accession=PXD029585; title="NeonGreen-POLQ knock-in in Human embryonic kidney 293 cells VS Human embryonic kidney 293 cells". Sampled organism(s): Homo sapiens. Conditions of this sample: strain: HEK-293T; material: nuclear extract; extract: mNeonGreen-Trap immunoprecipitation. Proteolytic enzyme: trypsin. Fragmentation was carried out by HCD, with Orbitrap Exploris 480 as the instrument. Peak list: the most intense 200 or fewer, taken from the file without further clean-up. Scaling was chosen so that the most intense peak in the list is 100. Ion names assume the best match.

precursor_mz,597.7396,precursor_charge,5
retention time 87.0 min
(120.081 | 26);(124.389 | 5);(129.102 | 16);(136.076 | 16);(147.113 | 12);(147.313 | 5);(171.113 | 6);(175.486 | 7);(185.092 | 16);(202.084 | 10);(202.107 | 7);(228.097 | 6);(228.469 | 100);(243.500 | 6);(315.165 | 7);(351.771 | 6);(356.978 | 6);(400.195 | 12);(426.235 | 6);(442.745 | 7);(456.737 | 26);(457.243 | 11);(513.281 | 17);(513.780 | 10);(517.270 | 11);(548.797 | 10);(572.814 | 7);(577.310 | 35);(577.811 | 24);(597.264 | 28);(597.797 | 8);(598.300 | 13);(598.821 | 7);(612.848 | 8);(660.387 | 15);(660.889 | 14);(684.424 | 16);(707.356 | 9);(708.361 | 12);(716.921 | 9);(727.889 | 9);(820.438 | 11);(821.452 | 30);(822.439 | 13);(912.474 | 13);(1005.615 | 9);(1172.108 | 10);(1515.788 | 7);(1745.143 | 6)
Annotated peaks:
129.102 y1-H2O
136.076 Imm-Y
147.113 y1
202.084 internal SGG
315.165 internal LSN
400.195 b6++
456.737 b7++
457.243 b7++ iso1
513.281 b8++
513.780 b8++ iso1
548.797 b9++
577.310 b10++
577.811 b10++ iso1
660.387 y12++
660.889 y12++ iso1
684.424 y6
716.921 y13++
912.474 b7
1005.615 y9
Suggested sequence: HVRYENLIAGVSGGVLSNLALHPLDLVK
ID confidence: probable, 90%
PTMs: none; Monoisotopic mass: 2983.6607 Da; Precursor mass error: +0.3 ppm; Explained intensity: 42%; Bonds covered: 10 of 27; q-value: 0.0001; Protein's organism: Homo sapiens; Residues whose order the peaks leave open: H1-N6, V11-V15, S17-L19, A20-H22, P23-V27